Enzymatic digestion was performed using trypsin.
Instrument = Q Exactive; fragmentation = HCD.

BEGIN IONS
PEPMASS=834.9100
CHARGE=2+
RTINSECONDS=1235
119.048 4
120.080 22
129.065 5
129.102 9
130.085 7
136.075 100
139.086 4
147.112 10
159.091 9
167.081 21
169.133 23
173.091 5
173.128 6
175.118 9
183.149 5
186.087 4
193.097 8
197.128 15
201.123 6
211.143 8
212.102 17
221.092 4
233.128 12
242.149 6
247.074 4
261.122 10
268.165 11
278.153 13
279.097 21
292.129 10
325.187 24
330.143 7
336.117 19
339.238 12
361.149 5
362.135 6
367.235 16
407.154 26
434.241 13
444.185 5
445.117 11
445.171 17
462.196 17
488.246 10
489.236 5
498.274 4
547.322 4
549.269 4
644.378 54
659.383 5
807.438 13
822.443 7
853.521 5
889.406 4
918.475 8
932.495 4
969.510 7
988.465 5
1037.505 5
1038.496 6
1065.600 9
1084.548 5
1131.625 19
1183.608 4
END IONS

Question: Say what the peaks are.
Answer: 147.112 = y1 +K, 278.153 = y2 +M, 434.241 = y4 +GV, 547.322 = y5 +L, 644.378 = y6 +P, 807.438 = y7 +Y, 1131.625 = y10 +PVQ, 129.065 = b2 +AG, 292.129 = b3 +Y, 407.154 = b4 +D, 129.102 = y1-H2O, 130.085 = y1-NH3, 261.122 = y2-NH3, 918.475 = y8-NH3, 268.165 = internal PLG, 325.187 = internal PVQ, 336.117 = internal GYD, 367.235 = internal PLGV, 488.246 = internal PVQY, 498.274 = internal PLGVM, 136.075 = immonium Y

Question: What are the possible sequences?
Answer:
* AGYDMPVQYPLGVMK [0.99]

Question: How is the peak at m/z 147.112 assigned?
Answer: m/z 147.112 is labelled y1, which refers to the last residue (K), charge 1+.

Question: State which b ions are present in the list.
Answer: b2, b3 and b4.